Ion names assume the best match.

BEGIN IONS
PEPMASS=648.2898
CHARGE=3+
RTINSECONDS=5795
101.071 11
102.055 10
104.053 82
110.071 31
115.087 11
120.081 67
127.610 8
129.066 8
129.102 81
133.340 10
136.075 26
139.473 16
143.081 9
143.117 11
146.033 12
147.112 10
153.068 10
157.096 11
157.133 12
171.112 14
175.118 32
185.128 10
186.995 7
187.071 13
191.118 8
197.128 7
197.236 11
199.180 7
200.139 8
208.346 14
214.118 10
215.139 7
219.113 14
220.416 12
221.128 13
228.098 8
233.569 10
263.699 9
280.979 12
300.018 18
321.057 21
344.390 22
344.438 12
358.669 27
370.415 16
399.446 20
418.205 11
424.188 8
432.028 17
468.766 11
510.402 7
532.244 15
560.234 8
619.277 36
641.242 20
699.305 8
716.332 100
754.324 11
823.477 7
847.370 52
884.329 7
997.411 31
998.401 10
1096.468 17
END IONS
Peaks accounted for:
175.118,y1 +R
418.205,y3 +EN
532.244,y4 +N
619.277,y5 +S
716.332,y6 +P
358.669,y6(2+)
847.370,y7 +M
424.188,y7(2+)
641.242,b5
754.324,b6 +I
997.411,b9 +ADG
1096.468,b10 +V
699.305,y6-NH3
129.102,int. GV-CO
157.096,int. GV
157.133,int. IA-CO
185.128,int. IA
187.071,int. AD
191.118,int. AF-CO
219.113,int. AF
102.055,imm E
104.053,imm M
120.081,imm F
ID: SC(+119.00)AFLIADGVMPSNENR, strong
Formula: C79H127N23O28S3
Monoisotopic mass: 1941.8383 Da
Error: +4.8 ppm
Observed mass: 1941.848 Da
Order taken from the database: S1-L5, A7-G9, E15-N16

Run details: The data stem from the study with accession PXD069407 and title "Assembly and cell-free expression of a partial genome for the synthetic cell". Sample details: material: cell-free expression reaction (PURE system); time: 16 h at 37 °C; extract: tryptic digest. Protease used: trypsin. Note that the instrument was Q Exactive.